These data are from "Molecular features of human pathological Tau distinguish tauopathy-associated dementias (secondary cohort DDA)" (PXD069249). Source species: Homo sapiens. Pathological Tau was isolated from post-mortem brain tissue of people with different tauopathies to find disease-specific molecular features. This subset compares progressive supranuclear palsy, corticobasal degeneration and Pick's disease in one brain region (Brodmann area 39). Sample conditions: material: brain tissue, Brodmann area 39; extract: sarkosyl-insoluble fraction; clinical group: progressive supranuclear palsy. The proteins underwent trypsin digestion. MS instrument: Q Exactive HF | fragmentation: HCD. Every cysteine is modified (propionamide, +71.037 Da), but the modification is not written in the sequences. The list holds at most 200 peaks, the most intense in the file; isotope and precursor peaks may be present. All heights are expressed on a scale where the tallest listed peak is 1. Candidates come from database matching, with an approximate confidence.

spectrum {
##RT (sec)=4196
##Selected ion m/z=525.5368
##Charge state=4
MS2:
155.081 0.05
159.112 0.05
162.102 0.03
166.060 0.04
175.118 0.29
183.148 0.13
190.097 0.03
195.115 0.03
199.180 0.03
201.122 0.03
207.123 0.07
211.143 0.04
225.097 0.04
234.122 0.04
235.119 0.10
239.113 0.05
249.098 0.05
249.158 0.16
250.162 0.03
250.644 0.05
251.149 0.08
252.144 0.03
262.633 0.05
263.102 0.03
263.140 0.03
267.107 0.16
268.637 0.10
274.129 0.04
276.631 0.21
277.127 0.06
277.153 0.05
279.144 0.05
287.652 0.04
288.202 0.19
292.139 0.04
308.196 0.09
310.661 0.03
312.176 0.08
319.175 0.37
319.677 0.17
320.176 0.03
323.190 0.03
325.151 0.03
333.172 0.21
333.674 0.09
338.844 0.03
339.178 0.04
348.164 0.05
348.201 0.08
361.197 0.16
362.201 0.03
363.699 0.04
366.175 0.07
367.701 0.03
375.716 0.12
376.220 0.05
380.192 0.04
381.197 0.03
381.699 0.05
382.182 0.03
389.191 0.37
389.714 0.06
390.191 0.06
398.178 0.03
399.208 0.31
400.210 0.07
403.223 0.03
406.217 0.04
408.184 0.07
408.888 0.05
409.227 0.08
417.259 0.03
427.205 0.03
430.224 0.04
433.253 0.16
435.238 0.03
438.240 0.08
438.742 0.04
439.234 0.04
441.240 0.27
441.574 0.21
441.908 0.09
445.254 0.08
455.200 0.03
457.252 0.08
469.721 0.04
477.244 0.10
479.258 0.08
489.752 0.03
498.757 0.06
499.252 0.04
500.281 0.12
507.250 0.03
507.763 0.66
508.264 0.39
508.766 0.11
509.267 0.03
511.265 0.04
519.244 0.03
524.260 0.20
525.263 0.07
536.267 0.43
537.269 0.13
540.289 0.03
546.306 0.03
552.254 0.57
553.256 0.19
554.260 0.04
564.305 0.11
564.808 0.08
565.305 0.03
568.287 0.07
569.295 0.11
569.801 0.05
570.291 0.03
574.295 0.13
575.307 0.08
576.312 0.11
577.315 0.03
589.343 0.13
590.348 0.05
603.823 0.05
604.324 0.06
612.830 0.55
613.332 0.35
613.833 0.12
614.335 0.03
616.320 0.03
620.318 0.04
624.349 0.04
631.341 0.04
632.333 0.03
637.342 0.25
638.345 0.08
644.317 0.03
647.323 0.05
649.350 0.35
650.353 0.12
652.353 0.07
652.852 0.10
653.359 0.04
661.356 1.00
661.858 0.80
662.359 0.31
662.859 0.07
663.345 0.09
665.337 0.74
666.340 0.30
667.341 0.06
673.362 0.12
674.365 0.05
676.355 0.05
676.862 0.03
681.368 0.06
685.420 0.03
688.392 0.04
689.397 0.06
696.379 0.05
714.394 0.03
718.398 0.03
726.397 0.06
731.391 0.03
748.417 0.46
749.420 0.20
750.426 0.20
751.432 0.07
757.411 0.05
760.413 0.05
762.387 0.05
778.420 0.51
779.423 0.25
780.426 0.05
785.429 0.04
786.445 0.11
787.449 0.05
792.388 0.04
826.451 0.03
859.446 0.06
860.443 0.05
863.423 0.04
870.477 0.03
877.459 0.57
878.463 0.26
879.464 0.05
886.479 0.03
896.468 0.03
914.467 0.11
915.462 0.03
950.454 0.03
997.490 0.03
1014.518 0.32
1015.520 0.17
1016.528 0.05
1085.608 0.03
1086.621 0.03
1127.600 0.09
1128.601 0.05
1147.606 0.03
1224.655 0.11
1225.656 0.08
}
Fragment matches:
y1	175.12
y2	312.18
y3	399.21
y4	536.27
y4^2	268.64
y5	649.35
y6	748.42
y7	877.46
y7^2	439.23
y8	1014.52
y8^2	507.76
y8^3	338.84
y9	1127.60
y9^2	564.31
y10	1224.66
y10^2	612.83
y10^3	408.89
y11^2	661.36
y11^3	441.24
b2	155.08
b4	389.19
b5	552.25
b5^2	276.63
b6	665.34
b6^2	333.17
b7	778.42
b7^2	389.71
b8^2	438.24
b10	1085.61
b12^2	676.36
y3-H2O	381.20
y3-NH3	382.18
y4-NH3	519.24
y5-H2O	631.34
y6-NH3	731.39
y7-H2O	859.45
y7-H2O^2	430.22
y8-NH3	997.49
y8-H2O^2	498.76
y8-NH3^2	499.25
y10-H2O^2	603.82
y11-H2O^2	652.35
b3-H2O	234.12
b6-H2O	647.32
b7-H2O	760.41
a4	361.20
a5	524.26
a6	637.34
a7	750.43
internal LP-CO	183.15
internal PH-CO	207.12
internal LP	211.14
internal HS	225.10
internal PH	235.12
internal HE-CO	239.11
internal HE-H2O	249.10
internal YL-CO	249.16
internal IH	251.15
internal HE	267.11
internal YL	277.15
internal GPH	292.14
internal LPP	308.20
internal HEV-H2O	348.16
internal PIH	348.20
internal HEV	366.18
internal IHE	380.19
internal PHY	398.18
internal PPIH	445.25
internal GPHY	455.20
internal PIHE	477.24
internal IHEV	479.26
internal PHYL	511.27
internal PPIHE	574.30
internal PIHEV	576.31
internal PHYLL	624.35
internal PPIHEV	673.36
internal PIHEVI	689.40
internal YL-CO isotope	250.16
b6^2 isotope	333.67
y8^3 isotope	339.18
a4 isotope	362.20
b4 isotope	390.19
y3 isotope	400.21
b8^2 isotope	438.74
y11^3 isotope	441.57
y11^3 2nd isotope	441.91
y8^2 isotope	508.26
y8^2 2nd isotope	508.77
y8^2 3rd isotope	509.27
a5 isotope	525.26
y4 isotope	537.27
b5 isotope	553.26
b5 2nd isotope	554.26
y9^2 isotope	564.81
y9^2 2nd isotope	565.31
internal PIHEV isotope	577.32
y10-H2O^2 isotope	604.32
y10^2 isotope	613.33
y10^2 2nd isotope	613.83
y10^2 3rd isotope	614.34
a6 isotope	638.35
y5 isotope	650.35
y11-H2O^2 isotope	652.85
y11-H2O^2 2nd isotope	653.36
y11^2 isotope	661.86
y11^2 2nd isotope	662.36
y11^2 3rd isotope	662.86
b6 isotope	666.34
b6 2nd isotope	667.34
internal PPIHEV isotope	674.37
b12^2 isotope	676.86
y6 isotope	749.42
a7 isotope	751.43
b7 isotope	779.42
b7 2nd isotope	780.43
y7-H2O isotope	860.44
y7 isotope	878.46
y7 2nd isotope	879.46
y8 isotope	1015.52
y8 2nd isotope	1016.53
y9 isotope	1128.60
y10 isotope	1225.66
ID: PGPHYLLPPIHEVIHSHR, probability 99%
Modifications: none
Elemental formula: C98H147N29O23
Monoisotopic mass: 2098.1225 Da
Mass error: -2.1 ppm
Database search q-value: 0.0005
Protein: Hyaluronan and proteoglycan link protein 2 (HAPLN2, Q9GZV7)
Location: 32-49
Species: Homo sapiens
Peptide ends: one end was not made by the enzyme